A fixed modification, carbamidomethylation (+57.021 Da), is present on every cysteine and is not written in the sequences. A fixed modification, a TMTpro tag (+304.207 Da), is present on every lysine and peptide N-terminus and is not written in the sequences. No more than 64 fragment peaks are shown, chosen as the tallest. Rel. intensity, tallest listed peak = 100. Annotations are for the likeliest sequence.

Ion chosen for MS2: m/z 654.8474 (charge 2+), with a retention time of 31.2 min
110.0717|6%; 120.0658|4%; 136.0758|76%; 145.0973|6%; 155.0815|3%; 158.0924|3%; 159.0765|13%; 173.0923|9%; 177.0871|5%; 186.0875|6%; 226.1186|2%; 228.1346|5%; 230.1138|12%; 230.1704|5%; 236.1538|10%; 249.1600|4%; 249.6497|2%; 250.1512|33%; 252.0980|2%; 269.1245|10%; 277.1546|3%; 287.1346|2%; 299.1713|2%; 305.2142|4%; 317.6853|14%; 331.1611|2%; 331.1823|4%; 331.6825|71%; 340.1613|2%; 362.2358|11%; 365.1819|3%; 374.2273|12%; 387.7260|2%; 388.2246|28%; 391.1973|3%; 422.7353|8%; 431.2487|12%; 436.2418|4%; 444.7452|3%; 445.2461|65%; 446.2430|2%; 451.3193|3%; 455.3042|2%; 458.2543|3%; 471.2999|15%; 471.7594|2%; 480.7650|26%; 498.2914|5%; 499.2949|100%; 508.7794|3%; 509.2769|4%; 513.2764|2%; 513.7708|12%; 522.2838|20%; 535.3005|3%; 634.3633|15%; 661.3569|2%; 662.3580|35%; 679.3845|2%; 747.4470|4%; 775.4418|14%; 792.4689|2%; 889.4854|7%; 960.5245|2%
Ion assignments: y1 +T = 120.0658; y2 +G = 177.0871; b1 +G = 362.2358; b2 +H = 499.2949; b3 +Y = 662.3580; b4 +L = 775.4418; b5 +N = 889.4854; b5^2 = 445.2461; b6 +A = 960.5245; b6^2 = 480.7650; y2-H2O = 159.0765; y3-H2O = 230.1138; y4-H2O = 331.1611; b5-H2O^2 = 436.2418; b6-H2O^2 = 471.7594; b7-H2O^2 = 522.2838; a2 = 471.2999; a3 = 634.3633; a4 = 747.4470; internal AT-CO = 145.0973; internal AT-H2O = 155.0815; internal NA-CO = 158.0924; internal AT = 173.0923; internal NA = 186.0875; internal LN = 228.1346; internal YL-CO = 249.1600; internal NAT-H2O = 269.1245; internal YL = 277.1546; internal NAT = 287.1346; internal LNA = 299.1713; internal YLN = 391.1973; imm(H) = 110.0717; imm(Y) = 136.0758; intact tag = 305.2142
Sequence: GHYLNATAGT (confidence 0.99)
Mods: only the fixed ones; Molecular formula: C51[13C]7H90N14[15N]2O18; Error: +0.6 ppm; Matched intensity: 66%; Backbone bonds with an ion: 8 of 9; Observed mass: 1307.680 Da; Termini: one end was not made by the enzyme; Residues whose order the peaks leave open: T7-A8

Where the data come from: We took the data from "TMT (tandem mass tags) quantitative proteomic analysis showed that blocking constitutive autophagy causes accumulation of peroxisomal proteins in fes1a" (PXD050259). The sample under study is from Arabidopsis thaliana. Conditions of this sample: material: seedlings; medium: MS solid medium. Digestion enzyme: trypsin. Which instrument and fragmentation? Q Exactive HF and HCD.